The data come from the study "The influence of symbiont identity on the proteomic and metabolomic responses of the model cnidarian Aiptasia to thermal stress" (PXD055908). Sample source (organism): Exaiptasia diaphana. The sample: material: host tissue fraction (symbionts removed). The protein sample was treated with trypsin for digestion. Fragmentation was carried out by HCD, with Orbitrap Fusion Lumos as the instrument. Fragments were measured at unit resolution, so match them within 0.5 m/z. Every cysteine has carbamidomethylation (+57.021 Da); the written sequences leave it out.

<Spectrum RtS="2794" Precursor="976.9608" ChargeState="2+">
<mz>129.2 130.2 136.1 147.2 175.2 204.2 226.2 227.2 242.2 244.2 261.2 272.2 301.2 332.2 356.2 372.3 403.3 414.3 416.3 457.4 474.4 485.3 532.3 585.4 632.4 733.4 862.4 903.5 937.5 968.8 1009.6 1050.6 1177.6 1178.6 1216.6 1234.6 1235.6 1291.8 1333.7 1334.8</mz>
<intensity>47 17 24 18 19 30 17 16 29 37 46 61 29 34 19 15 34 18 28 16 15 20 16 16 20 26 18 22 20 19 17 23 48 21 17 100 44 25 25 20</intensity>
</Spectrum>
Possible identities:
1. GVYTAQVGPAFETPAECR, 0.90
Chemical formula: C85H129N23O28S
Calculated mass: 1951.9098 Da
Mass error: -1.4 ppm
Share of listed intensity explained: 46%
Bonds covered: 8 of 17
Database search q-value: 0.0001
Source protein: Purine nucleoside phosphorylase (A0A913Y5P9)
Protein positions: 201-218
Order taken from the database: G1-Q6, P9-A10, P14-C17
Annotation:
- y1, 175.2
- y5, 632.4
- y6, 733.4
- y7, 862.4
- y8, 1009.6
- y10, 1177.6
- y11, 1234.6
- y12, 1333.7
- y11-H2O, 1216.6
- b4-H2O, 403.3
- b5-H2O, 474.4
- a2, 129.2
- imm Y, 136.1
- y10 isotope, 1178.6
- y11 isotope, 1235.6
- y12 isotope, 1334.8